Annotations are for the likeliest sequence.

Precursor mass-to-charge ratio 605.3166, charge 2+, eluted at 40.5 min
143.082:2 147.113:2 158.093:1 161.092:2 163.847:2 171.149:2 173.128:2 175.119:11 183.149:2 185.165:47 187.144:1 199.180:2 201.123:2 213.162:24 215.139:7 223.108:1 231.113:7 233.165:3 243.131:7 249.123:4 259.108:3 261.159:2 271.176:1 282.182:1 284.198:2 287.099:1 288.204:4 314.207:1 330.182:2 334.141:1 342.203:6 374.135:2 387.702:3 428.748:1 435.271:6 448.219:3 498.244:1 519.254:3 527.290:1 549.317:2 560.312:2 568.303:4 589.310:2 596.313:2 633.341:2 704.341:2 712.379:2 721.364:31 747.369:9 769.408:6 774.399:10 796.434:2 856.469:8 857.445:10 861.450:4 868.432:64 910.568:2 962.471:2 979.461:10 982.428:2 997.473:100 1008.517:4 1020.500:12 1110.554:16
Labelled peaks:
158.093 y1-NH3
175.119 y1
185.165 a2
213.162 b2
233.165 int. FI-CO
261.159 int. FI
271.176 y2-NH3
287.099 int. DGN
288.204 y2
314.207 a3
342.203 b3
435.271 y3
549.317 y4
589.310 y5-NH3
596.313 prec-H2O 2+
704.341 y6-NH3
721.364 y6
868.432 y7
979.461 y8-H2O
997.473 y8
1110.554 y9
Top hit: VLEFDGNFIR (99%)
Modifications: none
Elemental formula: C56H84N14O16
Calculated monoisotopic mass: 1208.6190 Da
Precursor error: -0.3 ppm
Share of listed intensity explained: 70%
Observed mass: 1208.619 Da

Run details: The sample is from Arabidopsis thaliana. The sample: material: cell suspension culture; extract: GSrhino affinity purification, on-bead digest. The peptides come from proteins digested with trypsin. Spectra were acquired on Q Exactive.